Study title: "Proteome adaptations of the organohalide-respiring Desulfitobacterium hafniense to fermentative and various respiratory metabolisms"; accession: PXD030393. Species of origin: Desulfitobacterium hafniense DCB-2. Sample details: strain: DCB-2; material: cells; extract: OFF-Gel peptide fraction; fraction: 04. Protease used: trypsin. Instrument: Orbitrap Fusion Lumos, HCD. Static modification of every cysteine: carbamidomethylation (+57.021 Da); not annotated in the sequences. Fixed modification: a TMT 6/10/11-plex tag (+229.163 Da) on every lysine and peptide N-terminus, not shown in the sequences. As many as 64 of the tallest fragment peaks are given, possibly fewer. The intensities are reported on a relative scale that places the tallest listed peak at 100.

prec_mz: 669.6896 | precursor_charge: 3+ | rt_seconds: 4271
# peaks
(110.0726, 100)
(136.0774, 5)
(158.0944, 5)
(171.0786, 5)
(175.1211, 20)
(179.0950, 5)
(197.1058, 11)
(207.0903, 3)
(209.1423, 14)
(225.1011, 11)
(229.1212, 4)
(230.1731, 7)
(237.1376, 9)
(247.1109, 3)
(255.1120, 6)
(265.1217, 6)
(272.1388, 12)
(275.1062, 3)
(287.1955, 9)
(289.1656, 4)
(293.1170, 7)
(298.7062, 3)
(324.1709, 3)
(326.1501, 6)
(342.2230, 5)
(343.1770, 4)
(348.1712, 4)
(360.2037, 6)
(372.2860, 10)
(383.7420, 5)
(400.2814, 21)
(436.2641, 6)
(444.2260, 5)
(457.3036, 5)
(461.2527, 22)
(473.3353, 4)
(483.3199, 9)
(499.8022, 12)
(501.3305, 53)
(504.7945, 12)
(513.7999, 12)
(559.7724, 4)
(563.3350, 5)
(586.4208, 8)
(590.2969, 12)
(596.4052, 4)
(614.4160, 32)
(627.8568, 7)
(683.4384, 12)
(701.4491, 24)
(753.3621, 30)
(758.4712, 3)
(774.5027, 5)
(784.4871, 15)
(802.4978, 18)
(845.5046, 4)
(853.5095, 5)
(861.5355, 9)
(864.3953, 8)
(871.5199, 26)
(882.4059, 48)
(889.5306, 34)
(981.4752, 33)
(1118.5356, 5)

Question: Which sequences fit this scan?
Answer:
1) GITISTSHVEYETANR, 0.99

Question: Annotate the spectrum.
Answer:
175.1211: y1
289.1656: y2
360.2037: y3
461.2527: y4
590.2969: y5
753.3621: y6
882.4059: y7
981.4752: y8
1118.5356: y9
559.7724: y9^2
287.1955: b1
400.2814: b2
501.3305: b3
614.4160: b4
701.4491: b5
802.4978: b6
889.5306: b7
513.7999: b8^2
563.3350: b9^2
627.8568: b10^2
158.0944: y1-NH3
272.1388: y2-NH3
343.1770: y3-NH3
444.2260: y4-NH3
864.3953: y7-H2O
483.3199: b3-H2O
596.4052: b4-H2O
683.4384: b5-H2O
784.4871: b6-H2O
871.5199: b7-H2O
504.7945: b8-H2O^2
372.2860: a2
473.3353: a3
586.4208: a4
774.5027: a6
861.5355: a7
197.1058: int(SH-CO)
207.0903: int(SH-H2O)
209.1423: int(HV-CO)
225.1011: int(SH)
229.1212: int(VE)
237.1376: int(HV)
265.1217: int(EY-CO)
275.1062: int(EY-H2O)
293.1170: int(EY)
324.1709: int(SHV)
326.1501: int(TSH)
110.0726: immonium H
136.0774: immonium Y
230.1731: whole tag

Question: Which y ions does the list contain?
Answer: y1, y2, y3, y4, y5, y6, y7, y8 and y9.

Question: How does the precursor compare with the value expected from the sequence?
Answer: m/z (calc) = 669.6830; error = +9.9 ppm.

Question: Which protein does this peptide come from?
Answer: Elongation factor Tu (tuf, B8G1W4), residues 60 to 75.

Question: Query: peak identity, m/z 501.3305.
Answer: The ion b3 accounts for m/z 501.3305: the first 3 residues (GIT), charge 1+.